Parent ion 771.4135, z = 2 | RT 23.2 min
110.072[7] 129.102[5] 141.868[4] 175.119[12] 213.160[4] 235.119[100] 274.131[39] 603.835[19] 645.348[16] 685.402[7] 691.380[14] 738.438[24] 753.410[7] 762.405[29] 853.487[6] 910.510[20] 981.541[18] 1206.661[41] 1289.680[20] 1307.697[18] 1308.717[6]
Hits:
  HPTPQAGPAPVSGVAR, 90%
Theoretical neutral mass: 1540.8110 Da | Error: +0.9 ppm | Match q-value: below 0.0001 | Source protein: Iron-sulfur cluster carrier protein (Pden_0581, A1AZJ9) | Location: 108-123 | Taxon: Paracoccus denitrificans | Measured neutral mass: 1540.812 Da | Residues the ladder does not order: H1-P2, P4-Q5, P8-A9, P10-A15
Explained peaks: 110.072 = H immonium, 175.119 = y1, 235.119 = b2, 603.835 = y13++, 645.348 = y14-H2O++, 685.402 = y7, 762.405 = precursor-H2O++, 853.487 = y9, 910.510 = y10, 981.541 = y11, 1206.661 = y13, 1289.680 = y14-H2O, 1307.697 = y14

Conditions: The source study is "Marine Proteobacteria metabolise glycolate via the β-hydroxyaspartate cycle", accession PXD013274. The sample was taken from Paracoccus denitrificans PD1222. The sample: strain: PD1222; material: cells; time: mid-exponential phase; extract: SDS lysate, tryptic peptides (SP3). Proteins were subjected to digestion with trypsin. MS instrument: Q Exactive.